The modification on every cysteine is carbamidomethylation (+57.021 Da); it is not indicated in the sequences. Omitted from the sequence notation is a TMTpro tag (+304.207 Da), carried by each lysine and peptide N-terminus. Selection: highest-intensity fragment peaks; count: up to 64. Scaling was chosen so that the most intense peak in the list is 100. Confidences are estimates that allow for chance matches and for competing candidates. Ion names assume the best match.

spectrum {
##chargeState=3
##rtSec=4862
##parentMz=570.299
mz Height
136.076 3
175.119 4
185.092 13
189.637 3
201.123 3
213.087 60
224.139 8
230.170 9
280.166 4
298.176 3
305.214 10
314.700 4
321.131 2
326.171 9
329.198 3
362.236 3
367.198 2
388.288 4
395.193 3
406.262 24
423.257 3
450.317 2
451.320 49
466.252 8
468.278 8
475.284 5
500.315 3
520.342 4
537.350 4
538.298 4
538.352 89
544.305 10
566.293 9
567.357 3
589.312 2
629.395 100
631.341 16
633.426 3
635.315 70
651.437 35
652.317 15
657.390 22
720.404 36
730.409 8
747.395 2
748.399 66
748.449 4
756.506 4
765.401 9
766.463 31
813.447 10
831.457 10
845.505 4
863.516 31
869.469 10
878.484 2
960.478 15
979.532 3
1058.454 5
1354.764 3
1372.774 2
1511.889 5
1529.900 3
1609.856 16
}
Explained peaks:
- y1 +K, 451.320
- y2 +S, 538.352
- y3 +L, 651.437
- y4 +D, 766.463
- y5 +P, 863.516
- y8^2 +CS(+79.97)L, 652.317
- b1 +T, 406.262
- b2 +C, 566.293
- b6, 1058.454
- y2-18, 520.342
- y3-18, 633.426
- y4-18, 748.449
- y5-18, 845.505
- y5-18^2, 423.257
- b3-98, 635.315
- b4-98, 748.399
- b6-98, 960.478
- a2, 538.298
- PD-28 internal, 185.092
- LS internal, 201.123
- PD internal, 213.087
- LPD internal, 326.171
- cleaved tag, 305.214
Putative peptide: TCS(+79.97)LPDLSK (very high, 99%)
Elemental formula: C58[13C]14H124N13[15N]4O25PS | Calculated monoisotopic mass: 1707.8764 Da | Intensity explained: 61% | Bonds covered: 7 of 8 | Source protein: Serine/threonine-protein kinase Nek1 (Nek1, P51954) | Protein positions: 995-1003 | Species: Mus musculus | Observed mass: 1707.875 Da | Stretches of unproven order: S3-L4
Likely interfering peptide: YYVTIIDAPGHR (3+), giving y1 175.119, y4 466.252, b2 631.341, b3 730.409, y7 765.401, b4 831.457, y8 878.484, y9 979.532

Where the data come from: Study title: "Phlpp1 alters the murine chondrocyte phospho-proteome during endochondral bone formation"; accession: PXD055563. The sample was prepared from Mus musculus. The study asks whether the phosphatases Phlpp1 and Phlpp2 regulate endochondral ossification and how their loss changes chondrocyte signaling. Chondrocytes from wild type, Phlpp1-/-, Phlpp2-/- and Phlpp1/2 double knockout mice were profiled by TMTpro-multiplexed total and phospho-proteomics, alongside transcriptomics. Sample conditions: material: chondrocytes; extract: phosphopeptide enriched (Fe-NTA); fraction: 10. The enzyme used for digestion was trypsin. The instrument in this experiment was Orbitrap Fusion Lumos.